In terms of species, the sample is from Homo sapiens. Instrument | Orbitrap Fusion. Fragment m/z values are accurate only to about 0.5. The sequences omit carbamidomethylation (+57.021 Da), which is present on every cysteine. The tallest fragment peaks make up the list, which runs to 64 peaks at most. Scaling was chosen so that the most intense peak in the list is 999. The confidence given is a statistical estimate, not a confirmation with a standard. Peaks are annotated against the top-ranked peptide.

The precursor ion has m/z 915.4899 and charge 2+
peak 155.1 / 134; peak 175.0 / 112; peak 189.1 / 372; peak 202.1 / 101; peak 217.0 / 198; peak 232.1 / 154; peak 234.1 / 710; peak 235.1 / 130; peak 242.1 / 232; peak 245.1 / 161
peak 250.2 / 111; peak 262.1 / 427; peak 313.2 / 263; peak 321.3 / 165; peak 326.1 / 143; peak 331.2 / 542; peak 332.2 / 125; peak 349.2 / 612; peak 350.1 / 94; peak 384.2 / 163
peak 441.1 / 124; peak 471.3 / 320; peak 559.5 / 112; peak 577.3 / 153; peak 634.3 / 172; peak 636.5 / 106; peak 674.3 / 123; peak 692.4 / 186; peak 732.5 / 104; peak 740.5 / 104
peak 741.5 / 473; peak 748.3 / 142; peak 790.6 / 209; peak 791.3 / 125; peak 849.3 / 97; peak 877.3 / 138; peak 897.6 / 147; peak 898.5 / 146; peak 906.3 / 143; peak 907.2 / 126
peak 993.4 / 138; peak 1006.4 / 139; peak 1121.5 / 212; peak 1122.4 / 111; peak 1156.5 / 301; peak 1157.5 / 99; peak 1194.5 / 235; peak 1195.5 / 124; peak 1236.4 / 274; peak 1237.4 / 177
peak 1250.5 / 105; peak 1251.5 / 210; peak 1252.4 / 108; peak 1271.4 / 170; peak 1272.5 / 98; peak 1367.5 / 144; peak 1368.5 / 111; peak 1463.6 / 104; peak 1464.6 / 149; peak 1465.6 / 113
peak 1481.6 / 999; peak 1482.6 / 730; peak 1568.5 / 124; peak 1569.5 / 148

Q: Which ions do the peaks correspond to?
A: y1 = 155.1, b2-H2O = 232.1, b2 = 250.2, a3 = 321.3, b3-H2O = 331.2, b3 = 349.2, b3 iso1 = 350.1, y4 = 441.1, y5 = 577.3, b6 or y6-H2O = 674.3, y6 = 692.4, y13-H2O++ = 732.5, y13++ = 741.5, b8-NH3 = 877.3, p-H2O++ = 906.3, y9 = 993.4, b9-NH3 = 1006.4, b10-NH3 = 1121.5, b10-NH3 iso1 = 1122.4, y10 = 1156.5, y10 iso1 = 1157.5, b11-NH3 = 1236.4, b11-NH3 iso1 = 1237.4, y11 = 1271.4, y11 iso1 = 1272.5, y13-NH3 = 1464.6, y13-NH3 iso1 = 1465.6, y13 = 1481.6, y13 iso1 = 1482.6

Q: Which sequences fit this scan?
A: {"K[+8.0142]LVPLDYGEDDK[+8.0142]NATK[+8.0142]": "99%"}

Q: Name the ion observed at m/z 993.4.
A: That's y9 at m/z 993.4, in other words the last 9 residues (GEDDKNATK), charge 1+.